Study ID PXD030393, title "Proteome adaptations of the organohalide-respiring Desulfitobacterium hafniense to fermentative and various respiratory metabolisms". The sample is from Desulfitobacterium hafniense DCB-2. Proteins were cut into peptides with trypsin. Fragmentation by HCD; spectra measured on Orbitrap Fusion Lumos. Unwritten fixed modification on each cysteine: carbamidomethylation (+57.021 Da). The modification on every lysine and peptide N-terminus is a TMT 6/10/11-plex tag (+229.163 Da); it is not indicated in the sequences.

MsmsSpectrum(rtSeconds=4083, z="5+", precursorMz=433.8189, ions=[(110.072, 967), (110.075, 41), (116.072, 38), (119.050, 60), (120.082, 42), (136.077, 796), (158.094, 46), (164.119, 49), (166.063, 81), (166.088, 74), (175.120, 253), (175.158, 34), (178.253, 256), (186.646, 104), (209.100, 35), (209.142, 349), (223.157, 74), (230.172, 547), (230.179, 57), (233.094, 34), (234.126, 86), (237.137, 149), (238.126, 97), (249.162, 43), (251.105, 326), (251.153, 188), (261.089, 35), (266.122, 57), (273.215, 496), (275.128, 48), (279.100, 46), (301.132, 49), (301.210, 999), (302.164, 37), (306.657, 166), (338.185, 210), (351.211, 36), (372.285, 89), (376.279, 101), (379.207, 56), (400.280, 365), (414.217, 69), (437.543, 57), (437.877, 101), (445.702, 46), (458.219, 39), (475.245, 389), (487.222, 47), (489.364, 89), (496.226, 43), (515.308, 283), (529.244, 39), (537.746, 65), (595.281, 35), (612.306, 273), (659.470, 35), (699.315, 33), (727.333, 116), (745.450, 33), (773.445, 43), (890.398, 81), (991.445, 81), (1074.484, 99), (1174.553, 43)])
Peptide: AVDYLHVM[Oxidation]TYDHHYR
Confidence: very likely
Modifications: oxidation on M8 | Formula: C95[13C]4H142N25[15N]O27S | Calculated mass: 2164.0363 Da | Intensity explained: 81% | Bond coverage: 10 of 14 | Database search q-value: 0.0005 | Organism: Desulfitobacterium hafniense | Measured neutral mass: 2164.058 Da | Termini: one end was not made by the enzyme
Interpreted peaks: y1 175.120 | y2 338.185 | y3 475.245 | y3^2 238.126 | y4 612.306 | y4^2 306.657 | y5 727.333 | y6 890.398 | y6^2 445.702 | y7 991.445 | y7^2 496.226 | b1 301.210 | b2 400.280 | b3 515.308 | y1-NH3 158.094 | y3-NH3 458.219 | y4-NH3 595.281 | y7-H2O^2 487.222 | y8-CH4SO 1074.484 | b5-H2O 773.445 | a1 273.215 | a2 372.285 | int HV-CO 209.142 | int LH-CO 223.157 | int HV 237.137 | int DY-CO 251.105 | int LH 251.153 | int HH 275.128 | int DY 279.100 | int HY 301.132 | int YLH 414.217 | int DYLH 529.244 | immonium H 110.072 | immonium Y 136.077 | intact tag 230.172